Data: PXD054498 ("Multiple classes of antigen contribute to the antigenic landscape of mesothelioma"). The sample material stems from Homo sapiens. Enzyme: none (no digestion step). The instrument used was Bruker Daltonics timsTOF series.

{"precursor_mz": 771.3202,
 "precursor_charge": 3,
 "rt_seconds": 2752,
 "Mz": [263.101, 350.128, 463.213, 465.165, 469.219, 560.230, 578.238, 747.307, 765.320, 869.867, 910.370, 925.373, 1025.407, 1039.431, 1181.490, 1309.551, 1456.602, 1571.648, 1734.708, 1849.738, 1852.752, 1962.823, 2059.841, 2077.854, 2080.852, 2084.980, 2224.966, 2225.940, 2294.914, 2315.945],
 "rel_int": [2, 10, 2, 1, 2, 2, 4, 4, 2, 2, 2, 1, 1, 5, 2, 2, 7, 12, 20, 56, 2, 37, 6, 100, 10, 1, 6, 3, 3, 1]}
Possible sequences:
1. SFDLDYDFQRDYYDRMY | firm
Monoisotopic mass: 2310.9528 Da
Bonds covered: 12 of 16
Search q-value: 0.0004
Observed mass: 2310.939 Da
Peak annotations: y3 at 469.219; y5 at 747.307; y6 at 910.370; y7 at 1025.407; y8 at 1181.490; y9 at 1309.551; y10 at 1456.602; y11 at 1571.648; y12 at 1734.708; y13 at 1849.738; y13++ at 925.373; y14 at 1962.823; y15 at 2077.854; y15++ at 1039.431; b3 at 350.128; b4 at 463.213; b5 at 578.238; y15-H2O at 2059.841; b5-H2O at 560.230; precursor-H2O+++ at 765.320; int(FD) at 263.101